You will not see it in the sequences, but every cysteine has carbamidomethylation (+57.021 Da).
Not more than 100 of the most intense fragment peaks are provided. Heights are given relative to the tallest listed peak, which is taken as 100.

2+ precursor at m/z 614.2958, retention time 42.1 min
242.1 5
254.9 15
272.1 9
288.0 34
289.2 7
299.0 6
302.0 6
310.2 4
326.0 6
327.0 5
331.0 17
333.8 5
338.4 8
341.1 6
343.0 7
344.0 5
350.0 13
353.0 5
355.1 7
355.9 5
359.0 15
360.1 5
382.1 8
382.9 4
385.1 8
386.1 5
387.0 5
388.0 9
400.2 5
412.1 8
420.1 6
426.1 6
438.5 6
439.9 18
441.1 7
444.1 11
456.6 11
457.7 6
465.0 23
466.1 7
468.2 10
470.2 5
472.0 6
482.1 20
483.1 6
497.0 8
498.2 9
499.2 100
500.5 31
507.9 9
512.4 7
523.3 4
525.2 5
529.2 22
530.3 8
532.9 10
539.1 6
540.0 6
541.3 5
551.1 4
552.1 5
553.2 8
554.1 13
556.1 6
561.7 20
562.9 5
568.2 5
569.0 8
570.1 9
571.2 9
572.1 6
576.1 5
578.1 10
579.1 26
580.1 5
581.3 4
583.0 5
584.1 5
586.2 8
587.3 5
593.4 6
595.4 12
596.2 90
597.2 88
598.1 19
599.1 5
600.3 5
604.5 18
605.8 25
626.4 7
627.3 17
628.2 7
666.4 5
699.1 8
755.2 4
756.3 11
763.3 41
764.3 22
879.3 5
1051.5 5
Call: YGEDPHGLSPR
Probability: 99%
Next best: none close
Modified residues: none
Precursor error: +7.4 ppm
Backbone bonds with an ion: 7 of 10
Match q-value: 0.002
Protein match: Type I restriction enzyme EcoKI methylase subunit (hsdM, P08957)
Protein positions: 405-415
Organism: Escherichia coli
Observed mass: 1226.577 Da
Stretches of unproven order: G2-E3, P5-H6, P10-R11
Ions assigned: 254.9 [y2-17], 272.1 [y2], 341.1 [y3-18], 350.0 [b3], 359.0 [y3], 360.1 [y3+i], 382.1 [y7^2], 439.9 [y8^2], 465.0 [b4], 466.1 [b4+i], 529.2 [y5], 530.3 [y5+i], 532.9 [y10^2], 699.1 [b6], 756.3 [b7], 763.3 [y7], 764.3 [y7+i]

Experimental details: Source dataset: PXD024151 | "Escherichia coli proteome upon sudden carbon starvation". Source species: Escherichia coli. Sample conditions: material: cells. Protein cleavage by trypsin. Tandem mass spectra were obtained on LTQ Orbitrap Elite by means of CID fragmentation. Expect fragment mass errors of up to 0.5 m/z.